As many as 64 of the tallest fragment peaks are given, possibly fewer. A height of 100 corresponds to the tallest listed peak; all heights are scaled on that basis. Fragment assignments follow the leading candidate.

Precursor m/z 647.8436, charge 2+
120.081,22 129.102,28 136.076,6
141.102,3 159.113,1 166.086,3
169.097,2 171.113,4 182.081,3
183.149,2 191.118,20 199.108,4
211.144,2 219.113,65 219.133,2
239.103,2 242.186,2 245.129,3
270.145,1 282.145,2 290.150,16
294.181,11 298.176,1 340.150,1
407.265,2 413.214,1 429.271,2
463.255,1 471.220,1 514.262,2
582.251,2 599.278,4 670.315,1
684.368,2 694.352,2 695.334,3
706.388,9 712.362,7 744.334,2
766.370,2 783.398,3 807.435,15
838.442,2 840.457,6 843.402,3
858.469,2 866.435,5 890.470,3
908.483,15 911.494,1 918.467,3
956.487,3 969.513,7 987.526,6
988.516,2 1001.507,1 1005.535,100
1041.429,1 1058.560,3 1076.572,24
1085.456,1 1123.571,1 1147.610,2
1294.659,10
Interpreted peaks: y1 166.086, y2 294.181, y3 407.265, y6 706.388, y7 807.435, y8 908.483, y9 1005.535, y10 1076.572, y11 1147.610, b2 219.113, b3 290.150, b10 1001.507, y8-H2O 890.470, y9-H2O 987.526, y9-NH3 988.516, y10-H2O 1058.560, a2 191.118, internal AP-CO 141.102, internal AP 169.097, internal PT-CO 171.113, internal PT 199.108, internal LK 242.186, internal APT 270.145, internal GNQL 413.214, internal PTTGN 471.220, internal PTTGNQ 599.278, Imm-F 120.081
Candidates, best first:
1) FAAPTTGNQLKF, 0.99
Matched intensity: 73%; Bond coverage: 9 of 11; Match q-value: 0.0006; Source protein: Muscleblind-like protein 3 (MBNL3, Q9NUK0); Residues: 343-354; Organism: Homo sapiens; Neutral mass: 1293.673 Da

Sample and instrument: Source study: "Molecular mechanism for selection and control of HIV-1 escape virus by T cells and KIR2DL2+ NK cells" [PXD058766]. Species in the dataset: Homo sapiens and Human immunodeficiency virus 1. Experimental condition: strain: CD4.221-C*12:02; material: B lymphoblastoid cells; treatment: HIV-1 NL4-3 PolV472A infection; genotype: virus Pol V472A mutant; time: 3 days post infection; extract: HLA class I peptides (W6/32 immunoprecipitation); fraction: odd fraction pool. A protease was not used on the sample before the peptides were measured. Tandem mass spectra were obtained on Q Exactive HF.